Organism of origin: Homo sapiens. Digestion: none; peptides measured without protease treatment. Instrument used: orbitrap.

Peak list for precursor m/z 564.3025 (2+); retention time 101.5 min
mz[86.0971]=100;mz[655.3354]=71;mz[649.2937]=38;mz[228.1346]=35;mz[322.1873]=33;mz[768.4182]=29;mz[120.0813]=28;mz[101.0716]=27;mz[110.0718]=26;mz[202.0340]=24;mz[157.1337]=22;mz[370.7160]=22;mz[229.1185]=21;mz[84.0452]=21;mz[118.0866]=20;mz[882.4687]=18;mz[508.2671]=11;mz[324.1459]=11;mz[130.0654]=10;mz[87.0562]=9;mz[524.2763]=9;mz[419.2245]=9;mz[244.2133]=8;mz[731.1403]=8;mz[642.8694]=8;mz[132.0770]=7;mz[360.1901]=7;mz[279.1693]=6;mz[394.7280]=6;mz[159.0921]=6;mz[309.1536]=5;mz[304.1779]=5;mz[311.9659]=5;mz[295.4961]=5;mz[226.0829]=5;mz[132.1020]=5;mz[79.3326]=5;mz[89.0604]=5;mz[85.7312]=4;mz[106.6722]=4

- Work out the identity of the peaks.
  y1	118.0866
y3	360.1901
b3	322.1873
b4	508.2671
b5	655.3354
b6	768.4182
b7	882.4687
y2-H2O	228.1346
y2-NH3	229.1185
b3-H2O	304.1779
a2	157.1337
int HW	324.1459
imm Q-NH3	84.0452
imm L/I	86.0971
imm N	87.0562
imm Q	101.0716
imm H	110.0718
imm F	120.0813
imm W	159.0921

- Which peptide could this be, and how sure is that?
  ALHWFLNQV
Confidence: 99%

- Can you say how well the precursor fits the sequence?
  Referenced to the computed m/z of 564.3035, the error is -1.7 ppm.

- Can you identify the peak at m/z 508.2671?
  Identity of m/z 508.2671: b4 - the first 4 residues (ALHW), charge 1+.